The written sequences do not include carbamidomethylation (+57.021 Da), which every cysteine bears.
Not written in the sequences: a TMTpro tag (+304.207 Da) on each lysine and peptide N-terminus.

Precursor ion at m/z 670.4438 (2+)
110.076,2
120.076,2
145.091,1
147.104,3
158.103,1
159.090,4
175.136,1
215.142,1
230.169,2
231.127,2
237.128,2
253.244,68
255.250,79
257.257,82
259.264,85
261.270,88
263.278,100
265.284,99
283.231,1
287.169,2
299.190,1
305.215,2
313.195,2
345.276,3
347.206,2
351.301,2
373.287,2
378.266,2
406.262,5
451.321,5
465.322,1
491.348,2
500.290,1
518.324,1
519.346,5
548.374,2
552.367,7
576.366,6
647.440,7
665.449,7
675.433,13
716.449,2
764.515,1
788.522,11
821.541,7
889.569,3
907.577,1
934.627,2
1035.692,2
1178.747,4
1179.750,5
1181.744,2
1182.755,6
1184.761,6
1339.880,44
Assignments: y1 451.321 | y2 552.367 | y3 665.449 | y4 764.515 | y5 821.541 | y6 934.627 | b1 406.262 | b2 519.346 | b3 576.366 | b4 675.433 | b5 788.522 | b6 889.569 | y3-H2O 647.440 | a1 378.266 | a2 491.348 | a3 548.374 | precursor 1339.880 | intact tag 305.215
Match: TIGVITK, likely; alternatively TLGVITK, unlikely
Leucine and isoleucine cannot be told apart here.
Neutral mass: 1338.873 Da

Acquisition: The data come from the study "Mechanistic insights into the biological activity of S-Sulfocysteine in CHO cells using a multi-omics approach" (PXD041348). Derived from Cricetulus griseus. Sample details: run type: fraction series; strain: CHO-K1 GS; material: cells; extract: tryptic peptides, high pH reversed-phase fraction; fraction: fraction 4. enzyme=trypsin. The instrument was timsTOF Pro.